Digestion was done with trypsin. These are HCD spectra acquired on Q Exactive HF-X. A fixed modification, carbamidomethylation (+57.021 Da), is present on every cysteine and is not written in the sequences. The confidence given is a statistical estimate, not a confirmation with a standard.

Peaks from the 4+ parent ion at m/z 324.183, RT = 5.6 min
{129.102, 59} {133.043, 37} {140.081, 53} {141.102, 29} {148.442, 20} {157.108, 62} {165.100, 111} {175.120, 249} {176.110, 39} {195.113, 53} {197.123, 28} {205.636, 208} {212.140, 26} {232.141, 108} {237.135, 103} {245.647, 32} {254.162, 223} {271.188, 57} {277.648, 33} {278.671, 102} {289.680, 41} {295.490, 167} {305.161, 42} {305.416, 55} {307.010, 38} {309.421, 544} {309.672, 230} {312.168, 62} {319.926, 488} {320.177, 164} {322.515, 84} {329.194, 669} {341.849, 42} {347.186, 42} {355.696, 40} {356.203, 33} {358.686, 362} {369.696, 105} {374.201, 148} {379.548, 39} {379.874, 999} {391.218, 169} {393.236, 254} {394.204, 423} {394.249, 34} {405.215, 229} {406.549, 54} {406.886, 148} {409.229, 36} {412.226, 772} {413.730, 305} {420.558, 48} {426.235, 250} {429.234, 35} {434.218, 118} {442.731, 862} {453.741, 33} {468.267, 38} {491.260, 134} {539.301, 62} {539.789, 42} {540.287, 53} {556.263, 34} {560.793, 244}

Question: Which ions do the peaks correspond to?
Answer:
133.04: C(cam) immonium
157.11: y1-H2O
165.10: y3++
175.12: y1
197.12: b3-NH3++
205.64: b3++
232.14: y2
237.14: b2-NH3
245.65: b4-NH3++
254.16: b2
278.67: y5++
289.68: b5++
295.49: y8+++
312.17: y3-NH3
319.93: precursor-NH3++++
320.18: precursor-NH3++++ 13C
322.52: b8+++
329.19: y3
358.69: y6++
369.70: b6++
379.87: y10+++
393.24: b3-NH3
394.20: y7++
405.22: b7++
434.22: y8-NH3++
442.73: y8++
468.27: y4-NH3
539.30: y5-NH3
560.79: y10-NH3++

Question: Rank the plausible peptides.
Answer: RPRPACARPGR, probability 99%

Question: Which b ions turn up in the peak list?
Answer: b2, b3, b5, b6, b7 and b8.

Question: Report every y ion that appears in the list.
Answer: y1, y2, y3, y5, y6, y7, y8 and y10.